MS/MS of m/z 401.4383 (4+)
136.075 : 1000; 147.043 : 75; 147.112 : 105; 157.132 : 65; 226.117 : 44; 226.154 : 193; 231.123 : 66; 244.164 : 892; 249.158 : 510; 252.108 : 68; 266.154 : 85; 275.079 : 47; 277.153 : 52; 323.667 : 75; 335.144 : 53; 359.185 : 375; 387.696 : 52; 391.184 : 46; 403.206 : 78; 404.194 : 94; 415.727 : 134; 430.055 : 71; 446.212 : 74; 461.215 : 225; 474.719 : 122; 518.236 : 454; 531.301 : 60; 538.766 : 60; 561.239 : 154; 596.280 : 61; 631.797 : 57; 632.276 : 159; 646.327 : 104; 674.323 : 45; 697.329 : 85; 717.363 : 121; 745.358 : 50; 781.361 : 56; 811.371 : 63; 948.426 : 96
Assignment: YIADKHN[Ammonia-loss]M[Oxidation]LGGC[Carbamidomethyl]PK
How sure: very low, 35%
Other possibilities: none in contention
Observed mass: 1601.724 Da
Assignments: 136.075 (imm. Y), 244.164 (y2), 249.158 (a2), 518.236 (y5), 461.215 (y4), 226.154 (y2-H2O), 147.112 (y1), 948.426 (y9-CH4SO), 404.194 (y3), 811.371 (y8-CH4SO), 277.153 (b2), 275.079 (int(GGC[Carbamidomethyl]))

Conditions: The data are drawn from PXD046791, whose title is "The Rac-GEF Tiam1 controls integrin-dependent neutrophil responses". Organism: Mus musculus. The study asks how the Rac-GEF Tiam1 controls neutrophil adhesion, migration and effector responses. Proteins binding nucleotide-free GST-Rac1-G15A were pulled down from fMLP-stimulated wild type and Tiam1 knockout mouse neutrophils and identified by mass spectrometry. The protease used was trypsin. These are HCD spectra acquired on Orbitrap Fusion Lumos.